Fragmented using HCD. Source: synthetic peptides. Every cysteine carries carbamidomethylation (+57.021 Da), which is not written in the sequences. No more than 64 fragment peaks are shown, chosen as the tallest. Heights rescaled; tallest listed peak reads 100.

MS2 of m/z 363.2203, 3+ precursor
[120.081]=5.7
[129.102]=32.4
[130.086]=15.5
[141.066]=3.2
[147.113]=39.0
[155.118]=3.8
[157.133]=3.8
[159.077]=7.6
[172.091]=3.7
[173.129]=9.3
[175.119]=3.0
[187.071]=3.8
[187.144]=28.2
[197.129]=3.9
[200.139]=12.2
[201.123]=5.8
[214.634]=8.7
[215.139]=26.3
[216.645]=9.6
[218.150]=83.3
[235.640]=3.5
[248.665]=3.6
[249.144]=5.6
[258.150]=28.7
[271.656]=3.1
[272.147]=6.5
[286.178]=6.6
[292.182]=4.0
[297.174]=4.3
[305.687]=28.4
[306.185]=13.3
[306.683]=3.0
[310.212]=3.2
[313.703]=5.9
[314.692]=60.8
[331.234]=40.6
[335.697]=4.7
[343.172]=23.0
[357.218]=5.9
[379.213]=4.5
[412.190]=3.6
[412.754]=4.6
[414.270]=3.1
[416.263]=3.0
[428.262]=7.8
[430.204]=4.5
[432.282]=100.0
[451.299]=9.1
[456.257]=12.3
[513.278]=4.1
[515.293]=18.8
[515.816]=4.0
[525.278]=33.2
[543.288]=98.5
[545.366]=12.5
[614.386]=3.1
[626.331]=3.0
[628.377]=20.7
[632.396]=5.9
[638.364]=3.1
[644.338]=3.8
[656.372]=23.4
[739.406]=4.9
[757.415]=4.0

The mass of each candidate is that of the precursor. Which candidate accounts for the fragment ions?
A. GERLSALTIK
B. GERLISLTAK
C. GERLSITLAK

C, namely GERLSITLAK. Looking at matched b and y ions, we get 11 for A, 12 for B and 18 for C.

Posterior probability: 0.99
Explained peaks:
* 432.282 = y4
* 543.288 = b5
* 218.150 = y2
* 331.234 = y3
* 147.113 = y1
* 525.278 = b5-H2O
* 129.102 = y1-H2O
* 187.144 = internal IT-CO
* 215.139 = internal IT
* 656.372 = b6
* 343.172 = b3
* 628.377 = a6
* 515.293 = a5
* 130.086 = y1-NH3
* 545.366 = y5
* 456.257 = b4
* 200.139 = y2-H2O
* 216.645 = y4 2+
* 451.299 = y8 2+
* 428.262 = a4
* 159.077 = a2
* 286.178 = internal TLA
* 272.147 = b5 2+
* 357.218 = precursor-H2O 3+
* 632.396 = y6
* 201.123 = y2-NH3
* 739.406 = b7-H2O
* 379.213 = b7 2+
* 757.415 = b7
* 515.816 = y9 2+
* 197.129 = internal IT-H2O
* 187.071 = b2
* 172.091 = b3 2+
* 614.386 = y6-H2O
* 638.364 = b6-H2O
* 414.270 = y4-H2O